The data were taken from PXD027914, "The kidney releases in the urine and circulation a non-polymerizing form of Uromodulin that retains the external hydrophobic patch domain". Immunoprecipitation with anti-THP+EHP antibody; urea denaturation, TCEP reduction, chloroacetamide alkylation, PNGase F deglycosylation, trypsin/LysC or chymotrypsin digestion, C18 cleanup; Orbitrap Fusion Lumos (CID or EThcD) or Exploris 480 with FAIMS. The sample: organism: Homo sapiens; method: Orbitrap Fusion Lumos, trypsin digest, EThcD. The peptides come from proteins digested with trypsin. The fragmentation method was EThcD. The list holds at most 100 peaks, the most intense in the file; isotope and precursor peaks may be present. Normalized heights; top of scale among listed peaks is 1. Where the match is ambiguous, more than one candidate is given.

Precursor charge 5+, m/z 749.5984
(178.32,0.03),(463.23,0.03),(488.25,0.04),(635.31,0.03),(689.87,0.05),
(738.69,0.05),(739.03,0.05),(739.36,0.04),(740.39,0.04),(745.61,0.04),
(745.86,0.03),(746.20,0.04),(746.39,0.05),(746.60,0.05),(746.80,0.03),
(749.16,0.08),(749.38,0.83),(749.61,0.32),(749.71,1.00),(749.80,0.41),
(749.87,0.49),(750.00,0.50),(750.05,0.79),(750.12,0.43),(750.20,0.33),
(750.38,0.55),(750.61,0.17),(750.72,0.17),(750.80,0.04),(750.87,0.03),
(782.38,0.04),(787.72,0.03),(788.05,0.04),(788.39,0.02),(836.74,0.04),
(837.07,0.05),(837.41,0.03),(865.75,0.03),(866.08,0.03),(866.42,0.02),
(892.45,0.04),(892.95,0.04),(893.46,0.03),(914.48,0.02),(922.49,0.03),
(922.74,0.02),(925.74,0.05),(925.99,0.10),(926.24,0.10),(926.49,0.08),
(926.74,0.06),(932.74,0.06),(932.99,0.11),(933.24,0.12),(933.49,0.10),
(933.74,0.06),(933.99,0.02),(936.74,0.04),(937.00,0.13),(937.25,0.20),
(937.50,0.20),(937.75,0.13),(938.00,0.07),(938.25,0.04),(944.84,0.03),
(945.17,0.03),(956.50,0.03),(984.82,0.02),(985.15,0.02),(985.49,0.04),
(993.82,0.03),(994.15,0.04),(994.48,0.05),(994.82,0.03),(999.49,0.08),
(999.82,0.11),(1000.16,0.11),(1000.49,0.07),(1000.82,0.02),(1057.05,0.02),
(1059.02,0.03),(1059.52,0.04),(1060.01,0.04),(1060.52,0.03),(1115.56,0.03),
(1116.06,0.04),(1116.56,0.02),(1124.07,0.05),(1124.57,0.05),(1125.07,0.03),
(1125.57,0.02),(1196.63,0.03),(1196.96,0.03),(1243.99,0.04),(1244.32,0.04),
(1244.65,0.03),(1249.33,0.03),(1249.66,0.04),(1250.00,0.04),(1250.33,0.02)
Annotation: 914.48 is z8 | 936.74 is parent^4 | 937.00 is parent^4 13C | 937.25 is parent^4 13C2 | 937.50 is parent^4 13C3
Proposed peptides:
1. QMGVPVHINIEEIRKPELDGM(+15.99)LVAQSVAQQLER: 85%
Modified residues: oxidation on M21; Formula: C161H271N47O51S2; Calculated mass: 3742.9498 Da; Mass error: +1.5 ppm; Neutral mass: 3742.956 Da